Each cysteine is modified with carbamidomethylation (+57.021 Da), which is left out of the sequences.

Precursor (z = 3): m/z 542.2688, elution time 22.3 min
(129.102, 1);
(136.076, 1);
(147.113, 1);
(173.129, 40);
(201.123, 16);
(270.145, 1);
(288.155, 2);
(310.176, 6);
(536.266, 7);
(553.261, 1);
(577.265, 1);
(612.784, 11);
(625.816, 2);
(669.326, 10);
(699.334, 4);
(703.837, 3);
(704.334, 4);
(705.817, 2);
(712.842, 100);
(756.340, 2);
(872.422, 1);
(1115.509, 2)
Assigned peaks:
| m/z | ion |
|---|---|
| 147.113 | y1 |
| 310.176 | y2 |
| 553.261 | y4 |
| 577.265 | y10 2+ |
| 612.784 | y11 2+ |
| 669.326 | y12 2+ |
| 712.842 | y13 2+ |
| 201.123 | b2 |
| 288.155 | b3 |
| 129.102 | y1-H2O |
| 703.837 | y13-H2O 2+ |
| 704.334 | y13-NH3 2+ |
| 270.145 | b3-H2O |
| 173.129 | a2 |
| 536.266 | precursor-H2O 3+ |
| 136.076 | imm(Y) |
Call: SLSLARANSGDQDYK
Conf.: 99%
Alternative assignments: none found
Modifications: none; Elemental formula: C67H109N21O26; Precursor mass error: -0.4 ppm; Neutral mass: 1623.785 Da; Order taken from the database: S1-L2, R6-D11, Q12-D13

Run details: Experimental condition: run type: standard. Method used for fragmentation: HCD. The sample consists of synthetic peptides.